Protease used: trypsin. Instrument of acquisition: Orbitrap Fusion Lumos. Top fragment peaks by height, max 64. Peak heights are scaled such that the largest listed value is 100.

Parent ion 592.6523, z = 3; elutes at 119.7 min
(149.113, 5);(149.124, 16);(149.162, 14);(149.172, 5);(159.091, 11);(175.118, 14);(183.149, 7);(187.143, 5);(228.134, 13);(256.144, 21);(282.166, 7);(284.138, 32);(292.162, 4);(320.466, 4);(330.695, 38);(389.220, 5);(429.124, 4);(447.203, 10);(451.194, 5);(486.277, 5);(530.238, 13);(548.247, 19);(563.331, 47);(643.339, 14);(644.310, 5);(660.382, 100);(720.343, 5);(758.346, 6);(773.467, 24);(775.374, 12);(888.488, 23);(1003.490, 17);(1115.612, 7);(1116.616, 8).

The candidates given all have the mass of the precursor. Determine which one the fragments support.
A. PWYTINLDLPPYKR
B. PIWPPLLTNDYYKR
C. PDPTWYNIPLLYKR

A, namely PWYTINLDLPPYKR. How many b and y ions match? 13 for A, 1 for B and 1 for C.

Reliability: very strong, 99%
Identified fragments: 159.09 [imm. W], 175.12 [y1], 228.13 [int(IN)], 256.14 [a2], 282.17 [y4^2+], 284.14 [b2], 292.16 [int(YK)], 330.70 [y5^2+], 389.22 [int(PYK)], 447.20 [b3], 451.19 [int(WYT)], 530.24 [b4-H2O], 548.25 [b4], 563.33 [y4], 660.38 [y5], 758.35 [b6-NH3], 773.47 [y6], 775.37 [b6], 888.49 [y7], 1003.49 [b8], 1115.61 [y9], 1116.62 [y9 13C]